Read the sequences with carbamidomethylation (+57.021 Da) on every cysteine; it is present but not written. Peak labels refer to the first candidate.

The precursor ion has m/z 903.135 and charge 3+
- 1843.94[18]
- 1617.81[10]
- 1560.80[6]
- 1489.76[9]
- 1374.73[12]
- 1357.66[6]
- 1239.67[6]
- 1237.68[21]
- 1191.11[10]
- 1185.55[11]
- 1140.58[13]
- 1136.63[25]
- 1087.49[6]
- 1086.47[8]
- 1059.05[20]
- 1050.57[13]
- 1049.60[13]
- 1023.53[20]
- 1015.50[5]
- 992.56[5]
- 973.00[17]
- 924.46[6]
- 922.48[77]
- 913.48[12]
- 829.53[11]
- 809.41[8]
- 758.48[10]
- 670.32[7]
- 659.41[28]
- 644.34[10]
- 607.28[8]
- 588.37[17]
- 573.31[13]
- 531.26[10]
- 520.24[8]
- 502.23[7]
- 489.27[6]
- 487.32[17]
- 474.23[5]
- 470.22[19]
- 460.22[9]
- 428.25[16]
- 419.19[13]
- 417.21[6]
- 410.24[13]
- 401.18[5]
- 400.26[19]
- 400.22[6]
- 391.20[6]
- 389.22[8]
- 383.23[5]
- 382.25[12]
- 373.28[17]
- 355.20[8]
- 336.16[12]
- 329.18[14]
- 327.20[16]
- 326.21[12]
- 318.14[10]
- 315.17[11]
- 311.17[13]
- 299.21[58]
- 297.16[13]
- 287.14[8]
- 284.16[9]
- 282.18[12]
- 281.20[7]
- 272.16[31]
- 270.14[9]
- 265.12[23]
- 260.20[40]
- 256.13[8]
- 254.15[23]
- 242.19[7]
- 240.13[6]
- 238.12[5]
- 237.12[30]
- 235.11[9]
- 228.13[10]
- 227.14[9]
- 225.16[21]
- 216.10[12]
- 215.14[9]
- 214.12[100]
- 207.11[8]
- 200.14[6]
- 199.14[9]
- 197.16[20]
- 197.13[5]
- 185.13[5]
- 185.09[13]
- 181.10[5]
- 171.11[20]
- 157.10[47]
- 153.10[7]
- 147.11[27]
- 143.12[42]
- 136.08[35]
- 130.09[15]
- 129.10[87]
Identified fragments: none made
Plausible peptides: unassigned
Observed mass: 2706.383 Da

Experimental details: The sample was digested using trypsin. Mass spectrometer: Q Exactive. Fragmentation method: HCD.